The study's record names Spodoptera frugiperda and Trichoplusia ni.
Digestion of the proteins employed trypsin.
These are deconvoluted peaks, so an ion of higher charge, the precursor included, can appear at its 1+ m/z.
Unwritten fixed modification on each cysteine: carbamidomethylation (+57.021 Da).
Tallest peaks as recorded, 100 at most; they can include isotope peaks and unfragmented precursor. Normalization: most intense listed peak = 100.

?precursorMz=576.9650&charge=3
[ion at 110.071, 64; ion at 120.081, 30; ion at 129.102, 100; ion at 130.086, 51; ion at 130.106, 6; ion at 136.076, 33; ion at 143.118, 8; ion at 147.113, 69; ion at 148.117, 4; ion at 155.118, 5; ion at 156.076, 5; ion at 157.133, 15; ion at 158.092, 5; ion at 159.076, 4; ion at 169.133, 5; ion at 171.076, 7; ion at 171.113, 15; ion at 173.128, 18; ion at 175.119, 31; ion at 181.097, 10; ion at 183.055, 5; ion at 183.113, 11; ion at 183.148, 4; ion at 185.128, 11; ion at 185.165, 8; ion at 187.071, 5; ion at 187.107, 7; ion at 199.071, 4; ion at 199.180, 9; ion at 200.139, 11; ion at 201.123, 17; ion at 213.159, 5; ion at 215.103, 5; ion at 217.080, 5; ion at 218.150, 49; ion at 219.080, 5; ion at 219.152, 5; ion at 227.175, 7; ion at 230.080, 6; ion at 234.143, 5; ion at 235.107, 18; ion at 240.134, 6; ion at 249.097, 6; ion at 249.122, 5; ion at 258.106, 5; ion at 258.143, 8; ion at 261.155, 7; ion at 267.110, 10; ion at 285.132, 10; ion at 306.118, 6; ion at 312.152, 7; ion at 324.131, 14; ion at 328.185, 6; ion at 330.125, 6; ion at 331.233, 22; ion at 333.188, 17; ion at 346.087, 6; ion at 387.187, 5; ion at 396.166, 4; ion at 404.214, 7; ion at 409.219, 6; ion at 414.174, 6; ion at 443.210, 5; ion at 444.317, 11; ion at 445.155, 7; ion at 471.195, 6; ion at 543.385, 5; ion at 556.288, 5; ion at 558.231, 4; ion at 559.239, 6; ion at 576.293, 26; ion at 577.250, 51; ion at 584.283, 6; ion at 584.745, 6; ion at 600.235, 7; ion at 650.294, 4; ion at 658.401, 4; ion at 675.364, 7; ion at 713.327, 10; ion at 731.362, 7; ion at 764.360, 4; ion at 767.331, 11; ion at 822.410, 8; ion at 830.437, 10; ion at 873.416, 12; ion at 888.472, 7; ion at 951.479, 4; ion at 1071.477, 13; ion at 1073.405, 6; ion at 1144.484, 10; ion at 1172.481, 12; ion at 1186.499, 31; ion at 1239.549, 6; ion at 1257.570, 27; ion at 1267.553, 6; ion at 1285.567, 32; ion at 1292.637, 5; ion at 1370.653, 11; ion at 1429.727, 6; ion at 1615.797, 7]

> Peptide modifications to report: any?
None to report.

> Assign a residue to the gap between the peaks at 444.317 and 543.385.
The interval measures 99.068 and matches valine (V), residue mass 99.068.

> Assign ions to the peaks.
imm. H 110.071, imm. F 120.081, y1-H2O 129.102, y1-NH3 130.086, y1-H2O M+1 130.106, a2 143.118, y1 147.113, y1 M+1 148.117, b2 171.113, y2-H2O 200.139, y2-NH3 201.123, y2 218.150, y2 M+1 219.152, int GEH-H2O 306.118, int GEH 324.131, int DVI 328.185, y3 331.233, int DDD 346.087, int EHF-H2O 396.166, int EHF 414.174, int DDVI 443.210, y4 444.317, int DDDV 445.155, int GEHF 471.195, y5 543.385, a5 556.288, b5 584.283, b10-H2O++ 584.745, b6 713.327, y8 888.472, b9 1071.477, b10 1186.499, a11 1257.570, b11-H2O 1267.553, b11 1285.567, y12 1429.727, y14 1615.797

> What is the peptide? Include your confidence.
#1 LGEHFEKDDDVIIAK [very strong, 99%]

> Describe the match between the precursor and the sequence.
The calculated m/z equals 576.9649; accordingly, the error equals +0.1 ppm.

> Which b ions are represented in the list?
b2, b5, b6, b9, b10 and b11.